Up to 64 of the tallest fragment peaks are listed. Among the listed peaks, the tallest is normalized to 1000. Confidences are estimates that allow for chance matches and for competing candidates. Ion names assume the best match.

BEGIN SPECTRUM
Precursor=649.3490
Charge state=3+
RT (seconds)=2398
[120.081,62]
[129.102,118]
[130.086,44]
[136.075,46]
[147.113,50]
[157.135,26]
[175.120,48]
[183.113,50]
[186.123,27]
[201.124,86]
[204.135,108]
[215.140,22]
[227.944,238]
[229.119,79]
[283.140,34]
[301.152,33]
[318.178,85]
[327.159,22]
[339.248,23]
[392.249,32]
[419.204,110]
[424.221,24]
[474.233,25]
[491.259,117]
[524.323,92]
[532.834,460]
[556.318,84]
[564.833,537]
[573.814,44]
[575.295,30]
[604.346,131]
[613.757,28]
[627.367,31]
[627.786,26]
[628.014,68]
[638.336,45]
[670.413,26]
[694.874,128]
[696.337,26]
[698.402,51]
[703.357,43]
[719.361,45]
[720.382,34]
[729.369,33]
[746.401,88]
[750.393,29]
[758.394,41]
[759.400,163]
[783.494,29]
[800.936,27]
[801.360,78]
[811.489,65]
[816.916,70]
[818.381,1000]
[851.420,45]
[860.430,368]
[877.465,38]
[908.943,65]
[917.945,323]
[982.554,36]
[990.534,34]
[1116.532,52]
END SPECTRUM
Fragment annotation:
147.113: y1 +K
204.135: y2 +G
318.178: y3 +N
564.833: y10++
419.204: b3 +RFD
575.295: b5 +GV
703.357: b6 +Q
818.381: b7 +D
758.394: b13++
129.102: y1-H2O
130.086: y1-NH3
186.123: y2-H2O
301.152: y3-NH3
532.834: y10-CH4SO++
556.318: y10-NH3++
801.360: b7-NH3
628.014: prec-CH4SO+++
627.367: PRILM[Oxidation] internal
698.402: PRILM[Oxidation]A internal
120.081: F immonium
Match: RFDGVQDPRILM[Oxidation]AINGK
Posterior probability: 0.99
Chemical formula: C84H140N26O25S
Mass error: +2.5 ppm
Share of listed intensity explained: 51%
Bonds covered: 8 of 16
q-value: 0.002
Measured neutral mass: 1945.025 Da

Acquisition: Organisms in this study: Mus musculus and Heterocephalus glaber. The sample: extract: in-gel tryptic digest. For digestion, trypsin was used. The fragmentation method was HCD, and the measurements were made on Orbitrap Exploris 480.